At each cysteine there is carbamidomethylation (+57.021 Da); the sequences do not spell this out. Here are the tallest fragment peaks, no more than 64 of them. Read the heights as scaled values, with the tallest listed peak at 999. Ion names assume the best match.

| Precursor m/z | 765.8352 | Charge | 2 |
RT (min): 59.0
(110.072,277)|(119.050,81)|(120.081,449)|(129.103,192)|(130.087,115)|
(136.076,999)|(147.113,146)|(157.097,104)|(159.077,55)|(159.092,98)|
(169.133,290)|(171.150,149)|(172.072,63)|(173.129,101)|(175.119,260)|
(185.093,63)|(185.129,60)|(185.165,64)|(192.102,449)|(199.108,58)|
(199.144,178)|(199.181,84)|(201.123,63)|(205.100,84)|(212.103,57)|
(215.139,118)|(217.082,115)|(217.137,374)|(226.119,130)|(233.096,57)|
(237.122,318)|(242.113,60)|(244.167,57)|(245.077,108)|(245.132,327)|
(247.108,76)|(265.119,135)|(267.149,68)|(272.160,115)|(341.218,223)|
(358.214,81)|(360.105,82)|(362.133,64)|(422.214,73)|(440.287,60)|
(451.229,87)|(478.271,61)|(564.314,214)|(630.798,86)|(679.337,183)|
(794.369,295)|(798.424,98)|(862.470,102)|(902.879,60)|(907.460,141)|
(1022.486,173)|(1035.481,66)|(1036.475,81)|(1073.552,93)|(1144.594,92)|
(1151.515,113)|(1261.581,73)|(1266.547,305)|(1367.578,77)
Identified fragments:
mz,ion
120.081,imm. F
136.076,imm. Y
175.119,y1
217.082,internal TD
237.122,a2
245.077,internal DE
247.108,b2-18
265.119,b2
360.105,internal DED
362.133,b3-18
451.229,y3
564.314,y4
679.337,y5
794.369,y6
907.460,y7
1022.486,y8
1151.515,y9
1266.547,y10
Possible peptides:
  YTDEDIDDLFER (0.99)
PTMs: none | Molecular formula: C66H95N15O27 | Mass error: +2.4 ppm | Share of listed intensity explained: 43% | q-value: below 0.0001

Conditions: Proteins were proteolysed with trypsin. Precursor fragmentation: HCD.